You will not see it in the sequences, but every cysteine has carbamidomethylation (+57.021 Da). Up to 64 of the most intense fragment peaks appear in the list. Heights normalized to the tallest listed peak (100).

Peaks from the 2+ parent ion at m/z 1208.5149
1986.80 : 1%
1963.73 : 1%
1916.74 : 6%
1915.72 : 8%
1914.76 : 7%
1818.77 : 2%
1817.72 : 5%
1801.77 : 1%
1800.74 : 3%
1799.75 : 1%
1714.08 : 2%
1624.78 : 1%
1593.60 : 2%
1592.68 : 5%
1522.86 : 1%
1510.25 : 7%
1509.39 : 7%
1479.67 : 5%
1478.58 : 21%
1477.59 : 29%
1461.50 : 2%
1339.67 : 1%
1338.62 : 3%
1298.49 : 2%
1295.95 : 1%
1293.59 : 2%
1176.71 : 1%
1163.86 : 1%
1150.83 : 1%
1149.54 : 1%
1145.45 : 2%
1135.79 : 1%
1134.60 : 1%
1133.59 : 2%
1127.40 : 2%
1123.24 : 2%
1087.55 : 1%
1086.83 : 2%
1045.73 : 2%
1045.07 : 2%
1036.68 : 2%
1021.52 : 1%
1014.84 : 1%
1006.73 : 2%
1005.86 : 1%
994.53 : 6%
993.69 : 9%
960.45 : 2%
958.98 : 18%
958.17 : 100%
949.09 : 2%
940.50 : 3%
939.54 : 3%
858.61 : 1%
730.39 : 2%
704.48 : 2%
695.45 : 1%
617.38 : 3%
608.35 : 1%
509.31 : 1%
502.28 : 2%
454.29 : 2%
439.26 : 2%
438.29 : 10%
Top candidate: MLADAPPQDPSCCS(fo)GALYYGSK
Conf.: 65%
Also possible: MLADAPPQDPS(fo)CCSGALYYGSK (confidence 20%)
Species: Homo sapiens
What each peak is for the leading candidate: y4+ at 454.29, b5+ at 502.28, y5+ at 617.38, y6+ at 730.39, b9+ at 939.54, y17-H2O++ at 949.09, y17++ at 958.17, y18++ at 993.69, y11+ at 1293.59, y13+ at 1477.59, y13+ isotope at 1478.58, y14+ at 1592.68, y14+ isotope at 1593.60, y16-NH3+ at 1800.74, y16-NH3+ isotope at 1801.77, y16+ at 1817.72, y16+ isotope at 1818.77, y17+ at 1914.76, y17+ isotope at 1915.72

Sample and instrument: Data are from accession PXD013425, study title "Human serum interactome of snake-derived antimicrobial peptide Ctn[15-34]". Sample source (organism): Homo sapiens. The protease used was trypsin. Tandem mass spectra were obtained on LTQ Orbitrap Velos by means of CID fragmentation. Fragment tolerance: 0.5 m/z.